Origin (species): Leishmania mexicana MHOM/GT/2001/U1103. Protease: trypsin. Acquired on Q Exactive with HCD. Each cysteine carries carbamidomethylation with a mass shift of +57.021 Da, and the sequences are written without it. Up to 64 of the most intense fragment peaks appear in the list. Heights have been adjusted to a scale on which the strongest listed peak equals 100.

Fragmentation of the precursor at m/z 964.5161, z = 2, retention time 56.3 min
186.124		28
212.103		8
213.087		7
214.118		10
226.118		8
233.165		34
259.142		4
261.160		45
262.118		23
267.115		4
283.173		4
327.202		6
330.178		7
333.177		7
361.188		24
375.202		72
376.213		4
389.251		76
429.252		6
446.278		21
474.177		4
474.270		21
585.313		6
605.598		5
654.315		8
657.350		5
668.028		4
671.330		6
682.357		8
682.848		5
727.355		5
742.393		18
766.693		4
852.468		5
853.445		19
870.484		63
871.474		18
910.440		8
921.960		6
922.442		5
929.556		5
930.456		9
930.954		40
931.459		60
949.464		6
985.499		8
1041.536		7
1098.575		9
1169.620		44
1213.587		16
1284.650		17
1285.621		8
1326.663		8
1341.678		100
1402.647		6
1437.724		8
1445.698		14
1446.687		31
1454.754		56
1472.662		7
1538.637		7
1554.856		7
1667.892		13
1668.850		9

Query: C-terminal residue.
That is lysine (K).

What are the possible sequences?
  IFNVLGDAIDQRGPVGEK, 0.99

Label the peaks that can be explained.
int NV-CO 186.12, int NV 214.12, a_2 233.17, b_2 261.16, int FN 262.12, int NVL 327.20, y_3 333.18, int FNV 361.19, b_3 375.20, a_4 446.28, b_4 474.27, y_11++ 585.31, y_13++ 671.33, y_8-H2O 852.47, y_8-NH3 853.45, y_8 870.48, y_9 985.50, b_10-NH3 1041.54, y_10 1098.58, y_11 1169.62, y_12 1284.65, y_13 1341.68, y_14-NH3 1437.72, y_14 1454.75, y_16 1667.89